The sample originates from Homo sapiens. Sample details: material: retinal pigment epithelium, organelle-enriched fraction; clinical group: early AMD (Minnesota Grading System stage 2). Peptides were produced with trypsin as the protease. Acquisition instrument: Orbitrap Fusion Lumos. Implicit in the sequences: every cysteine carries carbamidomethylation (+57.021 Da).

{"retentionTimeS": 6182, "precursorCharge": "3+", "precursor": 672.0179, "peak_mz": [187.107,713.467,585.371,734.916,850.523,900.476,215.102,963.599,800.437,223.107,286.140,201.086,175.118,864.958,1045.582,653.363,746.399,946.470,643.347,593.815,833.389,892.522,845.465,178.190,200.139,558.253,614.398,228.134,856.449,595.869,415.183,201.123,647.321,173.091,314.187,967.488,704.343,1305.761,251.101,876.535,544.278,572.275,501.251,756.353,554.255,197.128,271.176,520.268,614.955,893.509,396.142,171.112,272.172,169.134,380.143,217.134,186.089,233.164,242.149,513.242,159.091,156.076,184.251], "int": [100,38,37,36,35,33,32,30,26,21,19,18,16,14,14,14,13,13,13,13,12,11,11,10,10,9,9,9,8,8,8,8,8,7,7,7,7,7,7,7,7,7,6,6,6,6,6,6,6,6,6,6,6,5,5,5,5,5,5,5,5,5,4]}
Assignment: DVAEMYDNILHKPLSLR (very high)
Calculated mass: 2013.0353 Da
Share of listed intensity explained: 58%
Bond coverage: 10 of 16
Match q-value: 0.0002
From protein: Serine/threonine-protein kinase Sgk3 (SGK3, Q96BR1)
Organism: Homo sapiens
Observed mass: 2013.032 Da
Fragment annotation:
187.107  a2
713.467  y6
585.371  y5
734.916  y12 2+
850.523  y7
900.476  y15 2+
215.102  b2
800.437  y13 2+
286.140  b3
201.086  int. AE
175.118  y1
864.958  y14 2+
200.139  int. NI-CO
228.134  int. NI
856.449  y14-NH3 2+
595.869  y10 2+
415.183  b4
201.123  int. LS
173.091  int. AE-CO
1305.761  y11
271.176  y2-NH3
171.112  int. VA